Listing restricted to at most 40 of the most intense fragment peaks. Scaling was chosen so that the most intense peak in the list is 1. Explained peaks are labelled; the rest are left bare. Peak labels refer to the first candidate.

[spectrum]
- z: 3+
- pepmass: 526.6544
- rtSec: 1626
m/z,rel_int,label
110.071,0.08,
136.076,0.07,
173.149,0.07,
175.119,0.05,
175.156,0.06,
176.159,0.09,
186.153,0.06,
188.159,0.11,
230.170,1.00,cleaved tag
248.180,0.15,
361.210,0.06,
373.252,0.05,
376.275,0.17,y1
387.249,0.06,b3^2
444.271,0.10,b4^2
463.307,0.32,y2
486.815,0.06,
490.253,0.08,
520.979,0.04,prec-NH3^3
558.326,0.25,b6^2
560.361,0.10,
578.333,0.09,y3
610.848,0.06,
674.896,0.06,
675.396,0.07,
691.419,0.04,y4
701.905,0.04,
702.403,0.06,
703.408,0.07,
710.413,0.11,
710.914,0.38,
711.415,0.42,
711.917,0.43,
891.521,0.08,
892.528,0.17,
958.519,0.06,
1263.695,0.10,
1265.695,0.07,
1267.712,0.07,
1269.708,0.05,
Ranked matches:
1. (+229.16)-GK(+229.16)ENLDSK(+229.16), probability 0.99
Modified residues: a TMT 6/10/11-plex tag on the N-terminus, a TMT 6/10/11-plex tag on K2 and a TMT 6/10/11-plex tag on K8
Chemical formula: C60[13C]12H123N14[15N]3O21
Precursor error: +1.3 ppm
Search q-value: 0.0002
From protein: Protein S100-A16 (si:ch211-105c13.3, A0A669EVB1)
Order not shown by the fragments: G1-E3

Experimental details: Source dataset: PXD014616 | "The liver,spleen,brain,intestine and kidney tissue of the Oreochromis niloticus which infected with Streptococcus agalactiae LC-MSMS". The specimen is from Oreochromis niloticus niloticus. Conditions of this sample: fraction: 10. Cleaved with trypsin. MS instrument: Q Exactive | fragmentation: HCD.